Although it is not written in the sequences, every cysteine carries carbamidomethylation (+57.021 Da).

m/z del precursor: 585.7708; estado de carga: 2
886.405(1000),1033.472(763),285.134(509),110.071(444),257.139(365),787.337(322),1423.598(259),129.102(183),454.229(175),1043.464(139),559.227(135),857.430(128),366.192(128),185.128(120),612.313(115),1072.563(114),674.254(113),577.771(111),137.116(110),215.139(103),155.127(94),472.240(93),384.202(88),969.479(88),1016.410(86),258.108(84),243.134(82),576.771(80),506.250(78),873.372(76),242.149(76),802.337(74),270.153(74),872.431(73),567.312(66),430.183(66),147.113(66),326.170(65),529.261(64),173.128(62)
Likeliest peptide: HFVLDECDK(+8) (99%)
Modified residues: a heavy SILAC label on K9; Elemental formula: C44[13C]6H75N11[15N]2O17S; Calculated mass: 1169.5267 Da; Mass error: +0.3 ppm; Bond coverage: 8 of 8; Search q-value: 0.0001; Protein match: ATP-dependent RNA helicase DDX39A (DDX39A, O00148); Residues: 191-199; Precursor neutral mass: 1169.527 Da; Stretches of unproven order: none
Annotation:
110.071 → imm H
137.116 → y1-H2O
155.127 → y1
257.139 → a2
270.153 → y2
285.134 → b2
366.192 → b3-H2O
384.202 → b3
430.183 → y3
559.227 → y4
612.313 → b5
674.254 → y5
787.337 → y6
886.405 → y7
1016.410 → b8
1033.472 → y8

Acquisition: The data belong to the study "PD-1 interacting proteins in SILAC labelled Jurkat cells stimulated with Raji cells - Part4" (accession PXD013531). The origin of the sample is Homo sapiens. The sample: strain: Jurkat T cells with heavy-labelled Raji B cells; material: PD-1-OST affinity-purified complexes from cell lysate; extract: Strep-Tactin affinity purification. The peptides result from digestion with trypsin. Recorded on Orbitrap Fusion Lumos. Fragment peaks have been charge-reduced to 1+ wherever their charge could be determined.